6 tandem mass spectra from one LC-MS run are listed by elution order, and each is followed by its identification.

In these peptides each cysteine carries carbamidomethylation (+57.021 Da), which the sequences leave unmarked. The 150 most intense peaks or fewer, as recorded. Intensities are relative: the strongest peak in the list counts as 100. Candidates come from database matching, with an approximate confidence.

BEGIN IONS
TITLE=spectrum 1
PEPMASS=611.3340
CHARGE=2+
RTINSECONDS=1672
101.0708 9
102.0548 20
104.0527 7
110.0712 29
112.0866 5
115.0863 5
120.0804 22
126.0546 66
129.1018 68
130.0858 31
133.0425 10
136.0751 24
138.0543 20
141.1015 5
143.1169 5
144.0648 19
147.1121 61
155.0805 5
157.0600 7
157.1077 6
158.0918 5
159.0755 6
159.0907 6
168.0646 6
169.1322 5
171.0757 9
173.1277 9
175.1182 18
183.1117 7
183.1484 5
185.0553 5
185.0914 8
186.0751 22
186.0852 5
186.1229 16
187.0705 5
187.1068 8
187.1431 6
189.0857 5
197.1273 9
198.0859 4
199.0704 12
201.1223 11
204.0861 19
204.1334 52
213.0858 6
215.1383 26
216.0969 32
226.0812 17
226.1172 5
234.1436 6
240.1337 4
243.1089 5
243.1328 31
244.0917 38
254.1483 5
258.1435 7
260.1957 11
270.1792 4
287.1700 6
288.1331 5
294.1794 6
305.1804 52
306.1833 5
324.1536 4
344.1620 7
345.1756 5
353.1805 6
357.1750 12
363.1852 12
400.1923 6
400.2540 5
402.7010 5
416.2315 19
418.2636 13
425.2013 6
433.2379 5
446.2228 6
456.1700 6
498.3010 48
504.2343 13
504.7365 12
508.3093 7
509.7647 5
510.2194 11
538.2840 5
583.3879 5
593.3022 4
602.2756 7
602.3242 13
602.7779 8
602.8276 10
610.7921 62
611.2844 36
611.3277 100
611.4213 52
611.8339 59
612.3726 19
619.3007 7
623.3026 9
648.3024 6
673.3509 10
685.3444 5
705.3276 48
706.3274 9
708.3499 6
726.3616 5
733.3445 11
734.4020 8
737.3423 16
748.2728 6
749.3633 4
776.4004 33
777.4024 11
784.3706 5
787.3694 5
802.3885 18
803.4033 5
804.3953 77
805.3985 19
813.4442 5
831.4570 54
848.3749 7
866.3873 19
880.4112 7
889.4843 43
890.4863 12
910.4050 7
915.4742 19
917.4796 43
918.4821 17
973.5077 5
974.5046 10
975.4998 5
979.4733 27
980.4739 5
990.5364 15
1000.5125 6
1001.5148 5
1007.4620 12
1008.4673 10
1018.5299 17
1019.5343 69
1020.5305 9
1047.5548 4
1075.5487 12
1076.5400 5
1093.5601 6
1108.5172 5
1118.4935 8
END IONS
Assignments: imm. E 102.0548; imm. R-NH3 112.0866; imm. F 120.0804; y1-H2O 129.1018; y1-NH3 130.0858; y1 147.1121; y2-H2O 186.1229; y2-NH3 187.1068; y2 204.1334; internal TGV-H2O 240.1337; internal TGV 258.1435; internal GVL 270.1792; y3-H2O 287.1700; y3 305.1804; y3 13C 306.1833; b6-H2O++ 344.1620; b3 400.1923; y4-H2O 400.2540; b7++ 402.7010; y4 418.2636; b9++ 509.7647; precursor-H2O++ 602.3242; precursor-H2O++ 13C 602.8276; precursor++ 611.3277; precursor++ 13C 611.8339; b5 648.3024; b6 705.3276; b6 13C 706.3274; a7 776.4004; a7 13C 777.4024; b7-NH3 787.3694; b7 804.3953; b7 13C 805.3985; a8 889.4843; a8 13C 890.4863; b8 917.4796; b8 13C 918.4821; a9 990.5364; b9-H2O 1000.5125; b9-H2O 13C 1001.5148; b9 1018.5299; a10 1047.5548; b10 1075.5487
Suggested sequence: RNEFTGVLTGK 99%
Chemical formula: C53H88N16O17
Bond coverage: 7 of 10

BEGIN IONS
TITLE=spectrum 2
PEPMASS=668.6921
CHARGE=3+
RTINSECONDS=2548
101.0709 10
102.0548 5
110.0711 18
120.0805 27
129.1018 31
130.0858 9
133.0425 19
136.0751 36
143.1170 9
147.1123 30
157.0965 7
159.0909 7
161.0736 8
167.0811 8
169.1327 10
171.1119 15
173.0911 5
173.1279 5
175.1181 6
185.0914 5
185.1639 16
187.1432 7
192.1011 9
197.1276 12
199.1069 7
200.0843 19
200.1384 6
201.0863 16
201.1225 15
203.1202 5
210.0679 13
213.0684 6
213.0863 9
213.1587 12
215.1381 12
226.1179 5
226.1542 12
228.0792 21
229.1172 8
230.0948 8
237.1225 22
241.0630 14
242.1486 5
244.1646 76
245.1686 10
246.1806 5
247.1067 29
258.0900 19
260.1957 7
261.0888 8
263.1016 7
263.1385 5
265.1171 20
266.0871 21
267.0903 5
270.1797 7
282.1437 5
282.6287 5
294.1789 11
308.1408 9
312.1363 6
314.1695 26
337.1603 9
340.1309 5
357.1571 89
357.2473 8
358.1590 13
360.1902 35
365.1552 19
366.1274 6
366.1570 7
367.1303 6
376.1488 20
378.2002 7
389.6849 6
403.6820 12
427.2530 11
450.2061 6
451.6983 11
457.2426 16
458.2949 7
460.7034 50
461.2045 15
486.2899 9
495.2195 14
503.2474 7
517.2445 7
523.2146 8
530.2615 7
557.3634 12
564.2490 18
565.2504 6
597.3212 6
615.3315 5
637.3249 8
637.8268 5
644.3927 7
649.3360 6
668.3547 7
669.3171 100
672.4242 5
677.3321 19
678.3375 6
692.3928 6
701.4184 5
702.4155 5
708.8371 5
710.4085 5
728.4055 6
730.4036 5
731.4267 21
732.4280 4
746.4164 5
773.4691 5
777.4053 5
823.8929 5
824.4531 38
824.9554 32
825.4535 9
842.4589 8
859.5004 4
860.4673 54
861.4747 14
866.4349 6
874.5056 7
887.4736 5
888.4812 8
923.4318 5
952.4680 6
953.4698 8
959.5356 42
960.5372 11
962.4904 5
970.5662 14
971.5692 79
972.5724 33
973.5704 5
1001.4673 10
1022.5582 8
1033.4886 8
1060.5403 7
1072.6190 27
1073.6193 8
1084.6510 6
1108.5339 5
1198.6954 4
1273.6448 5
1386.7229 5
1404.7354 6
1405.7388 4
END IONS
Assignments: imm. H 110.0711; y1-H2O 129.1018; y1-NH3 130.0858; a1 133.0425; y1 147.1123; internal PAG 226.1179; y2-H2O 226.1542; a2 230.0948; y2 244.1646; y2 13C 245.1686; b2 258.0900; internal PVP 294.1789; b3 357.1571; y3 357.2473; b3 13C 358.1590; b8++ 403.6820; internal PAGSH 450.2061; b9-H2O++ 451.6983; y4 458.2949; b9++ 460.7034; b9++ 13C 461.2045; y9++ 486.2899; b10++ 517.2445; internal PAGSHN 564.2490; internal PAGSHN 13C 565.2504; internal PTTTIT 615.3315; y6 672.4242; y7 773.4691; y16++ 824.4531; y16++ 13C 824.9554; y16++ 13C2 825.4535; y9 971.5692; y9 13C 972.5724; y9 13C2 973.5704; b10 1033.4886; y10 1084.6510; y11 1198.6954
Suggested sequence: CPVPAGSHNLPTTTITLPK 99%
Chemical formula: C88H146N24O27S
Bond coverage: 11 of 18

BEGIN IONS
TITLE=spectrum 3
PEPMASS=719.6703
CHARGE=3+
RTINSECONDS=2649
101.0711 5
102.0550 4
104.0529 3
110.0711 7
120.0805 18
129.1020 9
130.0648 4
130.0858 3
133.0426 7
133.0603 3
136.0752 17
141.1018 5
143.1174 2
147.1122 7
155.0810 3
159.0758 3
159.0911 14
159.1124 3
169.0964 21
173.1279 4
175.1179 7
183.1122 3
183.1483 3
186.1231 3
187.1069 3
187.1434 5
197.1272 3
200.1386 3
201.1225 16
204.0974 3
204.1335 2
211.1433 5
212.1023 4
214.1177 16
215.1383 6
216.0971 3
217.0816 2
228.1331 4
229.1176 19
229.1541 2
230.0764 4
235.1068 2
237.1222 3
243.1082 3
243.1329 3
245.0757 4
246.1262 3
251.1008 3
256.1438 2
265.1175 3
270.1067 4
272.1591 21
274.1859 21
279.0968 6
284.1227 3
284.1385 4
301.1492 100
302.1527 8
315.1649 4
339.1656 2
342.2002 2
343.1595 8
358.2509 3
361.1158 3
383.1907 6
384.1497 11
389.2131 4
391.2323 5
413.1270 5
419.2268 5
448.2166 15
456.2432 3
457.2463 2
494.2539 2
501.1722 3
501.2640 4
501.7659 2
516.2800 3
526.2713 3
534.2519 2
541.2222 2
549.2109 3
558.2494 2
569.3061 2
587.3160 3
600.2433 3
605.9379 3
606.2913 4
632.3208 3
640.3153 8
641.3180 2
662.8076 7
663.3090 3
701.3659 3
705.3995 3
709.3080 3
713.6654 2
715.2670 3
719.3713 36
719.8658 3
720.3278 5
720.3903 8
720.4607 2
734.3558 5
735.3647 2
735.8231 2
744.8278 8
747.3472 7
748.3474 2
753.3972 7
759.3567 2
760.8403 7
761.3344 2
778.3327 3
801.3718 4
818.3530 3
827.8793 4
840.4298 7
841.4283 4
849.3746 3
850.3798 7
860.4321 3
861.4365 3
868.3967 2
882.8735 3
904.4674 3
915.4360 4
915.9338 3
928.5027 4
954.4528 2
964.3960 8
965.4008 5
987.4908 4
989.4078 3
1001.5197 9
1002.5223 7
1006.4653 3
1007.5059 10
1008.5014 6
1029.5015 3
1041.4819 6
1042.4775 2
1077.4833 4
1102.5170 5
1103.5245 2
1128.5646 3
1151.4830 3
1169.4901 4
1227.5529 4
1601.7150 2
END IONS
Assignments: a1 102.0550; imm. H 110.0711; imm. F 120.0805; imm. C(cam) 133.0426; imm. W 159.0911; y1 175.1179; a2 201.1225; b2 229.1176; y2 274.1859; internal SIN 315.1649; b3 342.2002; y3 389.2131; y8++ 494.2539; y4 526.2713; y5 640.3153; y5 13C 641.3180; precursor-NH3+++ 713.6654; y6 753.3972; y13++ 759.3567; y14++ 827.8793; y7 840.4298; y7 13C 841.4283; b8-H2O 850.3798; b8 868.3967; y8 987.4908; y9 1102.5170; y9 13C 1103.5245; b10-H2O 1151.4830; b10 1169.4901
Suggested sequence: EVICHASAWDFSINHDVR with an M+1 precursor 99%
Chemical formula: C94H138N28O29S
Bond coverage: 14 of 17

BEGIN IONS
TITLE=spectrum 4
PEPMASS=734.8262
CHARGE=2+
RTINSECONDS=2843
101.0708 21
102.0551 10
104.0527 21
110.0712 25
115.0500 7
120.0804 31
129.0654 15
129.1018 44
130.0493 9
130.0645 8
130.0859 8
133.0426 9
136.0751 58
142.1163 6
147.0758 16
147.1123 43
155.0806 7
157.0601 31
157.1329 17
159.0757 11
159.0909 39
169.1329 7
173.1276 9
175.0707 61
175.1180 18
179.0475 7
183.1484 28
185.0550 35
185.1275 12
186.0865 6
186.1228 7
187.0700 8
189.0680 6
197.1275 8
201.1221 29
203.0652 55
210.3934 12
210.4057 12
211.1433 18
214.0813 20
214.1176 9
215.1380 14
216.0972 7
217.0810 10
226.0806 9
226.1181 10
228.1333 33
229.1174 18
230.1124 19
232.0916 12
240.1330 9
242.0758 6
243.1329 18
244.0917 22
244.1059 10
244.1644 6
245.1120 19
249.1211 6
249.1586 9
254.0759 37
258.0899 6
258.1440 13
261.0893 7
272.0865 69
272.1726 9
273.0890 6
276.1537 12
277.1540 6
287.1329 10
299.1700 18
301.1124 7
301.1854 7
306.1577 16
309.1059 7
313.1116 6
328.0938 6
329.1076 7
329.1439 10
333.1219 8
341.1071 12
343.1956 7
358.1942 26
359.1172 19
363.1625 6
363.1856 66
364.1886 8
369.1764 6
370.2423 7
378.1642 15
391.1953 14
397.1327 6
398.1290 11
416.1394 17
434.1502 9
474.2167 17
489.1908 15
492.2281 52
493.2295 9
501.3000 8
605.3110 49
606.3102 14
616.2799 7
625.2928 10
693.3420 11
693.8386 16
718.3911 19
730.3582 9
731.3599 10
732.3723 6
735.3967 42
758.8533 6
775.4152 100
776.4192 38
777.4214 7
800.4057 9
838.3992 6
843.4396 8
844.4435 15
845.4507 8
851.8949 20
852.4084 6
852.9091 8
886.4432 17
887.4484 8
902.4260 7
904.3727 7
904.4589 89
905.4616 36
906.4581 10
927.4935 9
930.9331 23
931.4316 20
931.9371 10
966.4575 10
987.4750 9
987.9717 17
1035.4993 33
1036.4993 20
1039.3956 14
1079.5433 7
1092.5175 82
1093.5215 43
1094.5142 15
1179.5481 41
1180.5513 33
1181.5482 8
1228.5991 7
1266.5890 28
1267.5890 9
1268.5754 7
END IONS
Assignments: imm. E 102.0551; imm. M 104.0527; y1-H2O 129.1018; y1-NH3 130.0859; y1 147.1123; internal EG-CO 159.0757; a2 175.0707; b2-H2O 185.0550; internal EG 187.0700; internal GM 189.0680; b2 203.0652; internal SSG-H2O 214.0813; internal LE-CO 215.1380; internal ES 217.0810; internal SSG 232.0916; internal LE 243.1329; y2-H2O 258.1440; internal ME 261.0893; b3-H2O 272.0865; b3-H2O 13C 273.0890; y2 276.1537; b4-H2O 359.1172; y3 363.1856; y3 13C 364.1886; b5-H2O 416.1394; b5 434.1502; y4-H2O 474.2167; y4 492.2281; y4 13C 493.2295; y5 605.3110; y5 13C 606.3102; y6 718.3911; y7 775.4152; y7 13C 776.4192; y7 13C2 777.4214; y8-H2O 886.4432; y8-H2O 13C 887.4484; y8 904.4589; y8 13C 905.4616; y8 13C2 906.4581; y9 1035.4993; y9 13C 1036.4993; y10 1092.5175; y10 13C 1093.5215; y11 1179.5481; y11 13C 1180.5513; y11 13C2 1181.5482; y12 1266.5890; y12 13C 1267.5890
Suggested sequence: DSSSGMEGLLESEK 99%
Chemical formula: C58H97N15O27S
Bond coverage: 12 of 13

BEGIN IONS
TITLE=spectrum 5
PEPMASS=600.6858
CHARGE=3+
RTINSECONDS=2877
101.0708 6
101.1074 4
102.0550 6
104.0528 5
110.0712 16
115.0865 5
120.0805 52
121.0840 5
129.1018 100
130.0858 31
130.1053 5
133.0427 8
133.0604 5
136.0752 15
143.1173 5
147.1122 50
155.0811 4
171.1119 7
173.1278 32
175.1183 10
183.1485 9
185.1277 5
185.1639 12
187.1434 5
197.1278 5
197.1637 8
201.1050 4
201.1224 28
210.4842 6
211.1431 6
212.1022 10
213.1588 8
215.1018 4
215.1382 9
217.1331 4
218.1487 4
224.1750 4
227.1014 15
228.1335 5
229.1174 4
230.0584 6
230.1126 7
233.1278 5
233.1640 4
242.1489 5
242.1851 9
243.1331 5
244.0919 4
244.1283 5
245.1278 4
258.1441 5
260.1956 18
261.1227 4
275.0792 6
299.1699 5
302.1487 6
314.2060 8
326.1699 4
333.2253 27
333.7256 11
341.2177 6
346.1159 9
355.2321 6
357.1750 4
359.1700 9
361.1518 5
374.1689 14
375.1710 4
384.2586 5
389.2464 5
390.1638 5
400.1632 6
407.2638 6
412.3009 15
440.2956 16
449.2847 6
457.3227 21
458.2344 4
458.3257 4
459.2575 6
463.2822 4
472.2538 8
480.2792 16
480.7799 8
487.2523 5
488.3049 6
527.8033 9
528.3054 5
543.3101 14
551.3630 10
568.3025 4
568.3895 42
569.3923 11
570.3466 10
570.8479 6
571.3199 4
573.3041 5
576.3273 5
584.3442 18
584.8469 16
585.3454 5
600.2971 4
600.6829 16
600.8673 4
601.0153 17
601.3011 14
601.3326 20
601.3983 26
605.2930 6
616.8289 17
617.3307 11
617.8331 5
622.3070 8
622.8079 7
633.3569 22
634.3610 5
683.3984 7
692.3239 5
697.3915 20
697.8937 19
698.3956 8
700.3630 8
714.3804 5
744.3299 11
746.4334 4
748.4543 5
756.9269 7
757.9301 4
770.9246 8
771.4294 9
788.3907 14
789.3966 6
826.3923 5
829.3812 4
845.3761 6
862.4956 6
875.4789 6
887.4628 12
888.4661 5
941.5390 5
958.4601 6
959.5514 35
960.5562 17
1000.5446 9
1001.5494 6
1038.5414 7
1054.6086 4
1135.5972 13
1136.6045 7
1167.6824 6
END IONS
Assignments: imm. K 101.1074; imm. E 102.0550; imm. F 120.0805; imm. F 13C 121.0840; y1-H2O 129.1018; y1-NH3 130.0858; y1-H2O 13C 130.1053; imm. Y 136.0752; y1 147.1122; y2-H2O 242.1851; y2 260.1956; b6++ 333.2253; b6++ 13C 333.7256; internal PEF 374.1689; internal PEF 13C 375.1710; internal PYE 390.1638; y3 407.2638; a4 412.3009; b4 440.2956; b8++ 463.2822; internal LPEF 487.2523; b9++ 527.8033; b9++ 13C 528.3054; b5-NH3 551.3630; y9++ 568.3025; b5 568.3895; b5 13C 569.3923; b10++ 584.3442; b10++ 13C 584.8469; b10++ 13C2 585.3454; internal PPYEL 600.2971; precursor+++ 600.6829; precursor+++ 13C 601.0153; y10++ 616.8289; y10++ 13C 617.3307; y10++ 13C2 617.8331; y5 633.3569; y5 13C 634.3610; b12++ 697.3915; b12++ 13C 697.8937; b12++ 13C2 698.3956; y6 746.4334; b13++ 770.9246; b13++ 13C 771.4294; y7 875.4789; y8 1038.5414; y9 1135.5972; y9 13C 1136.6045; b10 1167.6824
Suggested sequence: R[+14.0157]GIVKPPYELPEFIK 85%; else none of these 15%
Chemical formula: C87H138N20O21
Bond coverage: 10 of 14

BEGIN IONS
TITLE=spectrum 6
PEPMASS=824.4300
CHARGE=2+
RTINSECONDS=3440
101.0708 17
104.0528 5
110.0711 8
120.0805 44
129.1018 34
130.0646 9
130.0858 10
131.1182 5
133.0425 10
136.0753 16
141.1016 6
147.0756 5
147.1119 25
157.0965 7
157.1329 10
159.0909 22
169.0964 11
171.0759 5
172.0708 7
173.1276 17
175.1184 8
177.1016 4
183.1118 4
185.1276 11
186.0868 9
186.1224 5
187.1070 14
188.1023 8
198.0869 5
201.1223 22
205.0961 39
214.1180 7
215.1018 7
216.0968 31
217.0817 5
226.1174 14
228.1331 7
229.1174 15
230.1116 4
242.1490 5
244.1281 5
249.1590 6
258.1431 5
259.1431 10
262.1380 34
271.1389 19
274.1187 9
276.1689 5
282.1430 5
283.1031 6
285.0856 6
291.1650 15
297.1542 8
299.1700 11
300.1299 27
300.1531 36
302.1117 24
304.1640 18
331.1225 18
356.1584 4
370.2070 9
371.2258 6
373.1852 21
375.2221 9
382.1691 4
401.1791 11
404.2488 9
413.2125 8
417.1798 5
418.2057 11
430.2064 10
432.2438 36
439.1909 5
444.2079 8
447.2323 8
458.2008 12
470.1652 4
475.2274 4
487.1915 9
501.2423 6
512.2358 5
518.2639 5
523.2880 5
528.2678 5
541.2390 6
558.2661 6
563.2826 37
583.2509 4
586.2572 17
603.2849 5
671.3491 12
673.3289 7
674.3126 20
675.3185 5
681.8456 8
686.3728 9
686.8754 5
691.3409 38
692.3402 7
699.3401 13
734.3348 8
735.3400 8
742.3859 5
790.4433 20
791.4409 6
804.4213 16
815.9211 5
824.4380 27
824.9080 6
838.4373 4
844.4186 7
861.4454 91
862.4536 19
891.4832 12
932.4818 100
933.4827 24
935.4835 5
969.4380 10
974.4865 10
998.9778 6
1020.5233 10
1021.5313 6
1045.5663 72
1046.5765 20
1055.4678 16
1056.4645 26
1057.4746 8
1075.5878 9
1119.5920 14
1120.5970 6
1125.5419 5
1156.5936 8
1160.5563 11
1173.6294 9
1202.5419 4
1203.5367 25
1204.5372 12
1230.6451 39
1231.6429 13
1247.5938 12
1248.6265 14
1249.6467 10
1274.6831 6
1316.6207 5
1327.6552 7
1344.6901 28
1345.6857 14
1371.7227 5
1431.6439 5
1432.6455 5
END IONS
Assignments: imm. Q 101.0708; imm. M 104.0528; imm. F 120.0805; y1-H2O 129.1018; y1-NH3 130.0858; y1 147.1119; internal GV 157.0965; internal LA-CO 157.1329; internal NG 172.0708; a2 177.1016; internal LA 185.1276; internal GQ 186.0868; internal VN-CO 186.1224; internal ID-CO 201.1223; b2 205.0961; internal VN 214.1180; internal ID 229.1174; internal QL 242.1490; y2-H2O 244.1281; y2 262.1380; internal GVN 271.1389; a3 276.1689; internal GQL 299.1700; internal NGQ 300.1299; b3 304.1640; internal GQLA 370.2070; y3 375.2221; b4-NH3 401.1791; internal NGQL 413.2125; internal MGID 417.1798; b4 418.2057; internal GIQM 430.2064; y4 432.2438; a5 447.2323; b5-NH3 458.2008; b5 475.2274; y10++ 523.2880; y5 563.2826; b6-NH3 586.2572; b6 603.2849; y6-H2O 673.3289; y6-NH3 674.3126; y6-NH3 13C 675.3185; y6 691.3409; y6 13C 692.3402; b7-NH3 699.3401; y15-NH3++ 742.3859; y7 804.4213; y8 861.4454; y8 13C 862.4536; y9 932.4818; y9 13C 933.4827; y10 1045.5663; y10 13C 1046.5765; y11-NH3 1156.5936; y11 1173.6294; y12 1230.6451; y12 13C 1231.6429; y13-NH3 1327.6552; y13 1344.6901; y13 13C 1345.6857
Suggested sequence: FGVNGQLAGIQMGIDK 99%
Chemical formula: C72H118N20O22S
Bond coverage: 14 of 15

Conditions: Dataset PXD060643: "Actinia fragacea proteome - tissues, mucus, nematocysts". Sample origin: Actinia fragacea. Sample details: extract: SDT buffer protein extract, trypsin digest. Protease: trypsin. Instrument for these spectra: Q Exactive HF.